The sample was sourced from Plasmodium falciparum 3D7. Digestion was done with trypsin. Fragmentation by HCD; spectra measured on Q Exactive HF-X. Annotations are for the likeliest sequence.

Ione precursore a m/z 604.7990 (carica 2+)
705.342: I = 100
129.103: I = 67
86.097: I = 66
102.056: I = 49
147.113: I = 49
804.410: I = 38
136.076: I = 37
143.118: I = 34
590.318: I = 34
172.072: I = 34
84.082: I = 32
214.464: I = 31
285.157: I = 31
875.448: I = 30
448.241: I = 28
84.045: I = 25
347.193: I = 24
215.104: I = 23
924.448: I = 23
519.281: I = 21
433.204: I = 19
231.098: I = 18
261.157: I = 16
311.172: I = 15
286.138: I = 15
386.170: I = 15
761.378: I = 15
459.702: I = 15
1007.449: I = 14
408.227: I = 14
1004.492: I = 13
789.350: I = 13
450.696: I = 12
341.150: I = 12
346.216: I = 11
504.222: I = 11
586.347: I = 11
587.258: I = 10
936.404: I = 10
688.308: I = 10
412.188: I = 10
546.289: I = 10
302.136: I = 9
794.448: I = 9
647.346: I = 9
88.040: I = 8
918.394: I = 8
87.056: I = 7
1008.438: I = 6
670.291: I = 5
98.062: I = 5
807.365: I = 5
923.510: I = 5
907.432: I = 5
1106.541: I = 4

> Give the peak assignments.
{"84.08": "imm. K-NH3", "86.10": "imm. L/I", "87.06": "a1", "88.04": "imm. D", "129.10": "y1-H2O", "136.08": "imm. Y", "147.11": "y1", "172.07": "b2", "261.16": "y2", "285.16": "b3", "433.20": "y4", "546.29": "y5", "761.38": "y7", "924.45": "y8"}

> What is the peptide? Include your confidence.
NGLYNTIGDNK
Probability correct: 99%

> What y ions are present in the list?
y1, y2, y4, y5, y7 and y8.